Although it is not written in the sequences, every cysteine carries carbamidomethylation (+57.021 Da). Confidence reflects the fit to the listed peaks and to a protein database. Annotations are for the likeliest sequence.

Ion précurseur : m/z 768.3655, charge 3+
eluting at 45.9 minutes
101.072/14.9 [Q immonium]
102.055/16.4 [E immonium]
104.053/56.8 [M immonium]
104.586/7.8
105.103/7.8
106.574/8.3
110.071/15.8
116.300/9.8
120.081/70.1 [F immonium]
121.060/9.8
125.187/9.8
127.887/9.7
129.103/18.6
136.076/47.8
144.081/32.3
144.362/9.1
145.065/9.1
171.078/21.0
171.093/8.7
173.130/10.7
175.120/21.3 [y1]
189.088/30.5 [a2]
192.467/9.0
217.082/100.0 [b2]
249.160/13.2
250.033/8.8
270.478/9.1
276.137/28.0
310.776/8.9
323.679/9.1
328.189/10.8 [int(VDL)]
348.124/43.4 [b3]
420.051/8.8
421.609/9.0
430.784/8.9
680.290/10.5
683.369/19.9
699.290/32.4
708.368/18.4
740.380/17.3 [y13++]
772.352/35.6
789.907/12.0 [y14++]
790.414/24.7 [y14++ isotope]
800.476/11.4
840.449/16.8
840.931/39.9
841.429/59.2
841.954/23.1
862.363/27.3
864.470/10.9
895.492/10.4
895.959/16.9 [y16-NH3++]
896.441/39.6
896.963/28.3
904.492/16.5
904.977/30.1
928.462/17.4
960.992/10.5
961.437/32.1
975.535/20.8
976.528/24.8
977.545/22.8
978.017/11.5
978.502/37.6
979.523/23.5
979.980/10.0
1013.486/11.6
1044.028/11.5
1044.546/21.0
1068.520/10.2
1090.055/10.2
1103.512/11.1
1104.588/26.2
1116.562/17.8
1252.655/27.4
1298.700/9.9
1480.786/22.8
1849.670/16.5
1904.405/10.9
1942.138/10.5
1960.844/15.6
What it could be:
1. TDMFQTVDLFEGKDMAAVQR with an M+1 precursor (prob. 0.80)
2. TDMFQ[Deamidated]TVDLFEGKDMAAVQR (prob. 0.05)
From protein: Transgelin (TAGLN, Q01995) | Neutral mass: 2302.075 Da (M+1 peak)

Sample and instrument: Sampled organism(s): Homo sapiens. The peptides result from digestion with trypsin. MS/MS fragmentation: HCD.